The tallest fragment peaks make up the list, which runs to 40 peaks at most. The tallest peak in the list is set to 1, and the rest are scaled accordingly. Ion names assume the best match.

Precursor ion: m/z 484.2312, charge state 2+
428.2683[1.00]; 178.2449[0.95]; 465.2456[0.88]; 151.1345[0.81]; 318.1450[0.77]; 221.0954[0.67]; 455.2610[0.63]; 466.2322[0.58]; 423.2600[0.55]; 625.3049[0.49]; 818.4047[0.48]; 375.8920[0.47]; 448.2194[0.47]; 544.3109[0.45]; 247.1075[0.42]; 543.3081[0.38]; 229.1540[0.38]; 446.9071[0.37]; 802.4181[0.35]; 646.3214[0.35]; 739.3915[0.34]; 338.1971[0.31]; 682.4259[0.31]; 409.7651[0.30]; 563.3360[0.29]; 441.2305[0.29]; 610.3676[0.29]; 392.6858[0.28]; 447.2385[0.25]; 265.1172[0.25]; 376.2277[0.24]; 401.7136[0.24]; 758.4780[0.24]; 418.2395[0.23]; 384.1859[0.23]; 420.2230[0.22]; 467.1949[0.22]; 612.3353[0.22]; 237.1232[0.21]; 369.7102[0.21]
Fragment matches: {"221.0954": "y2 +AM", "384.1859": "b4", "646.3214": "b6 +VY", "818.4047": "b8 +TA", "467.1949": "y4-H2O", "465.2456": "b5-H2O", "466.2322": "b5-NH3"}
Peptide: SPQAVYTAM
Posterior probability: 98%
Modifications: none
Monoisotopic mass: 966.4481 Da
Precursor mass error: -0.2 ppm
Matched intensity: 20%
Bond coverage: 4 of 8
Protein match: R3H domain-containing protein 4 (R3HDM4, Q96D70)
Position in protein: 204-212
Precursor neutral mass: 966.448 Da

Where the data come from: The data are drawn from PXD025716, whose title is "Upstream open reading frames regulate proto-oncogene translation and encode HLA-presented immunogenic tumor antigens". The sample originates from Homo sapiens. Immunopeptidome study searching for HLA class I ligands derived from upstream open reading frames (uORFs) in malignant and benign tissues to find tumor-associated antigens. This deposit holds only benign CD34-enriched hematopoietic progenitor cells from five donors, each measured in 3 to 5 technical replicate injections. Conditions of this sample: material: CD34-enriched hematopoietic progenitor cells from mobilized blood; clinical group: benign (no hematological malignancy); extract: HLA class I peptides (W6/32 immunoaffinity); method: nano-LC-MS/MS, Orbitrap Fusion Lumos, CID, positive. The experiment did not involve protease digestion of the sample. Method used for fragmentation: CID.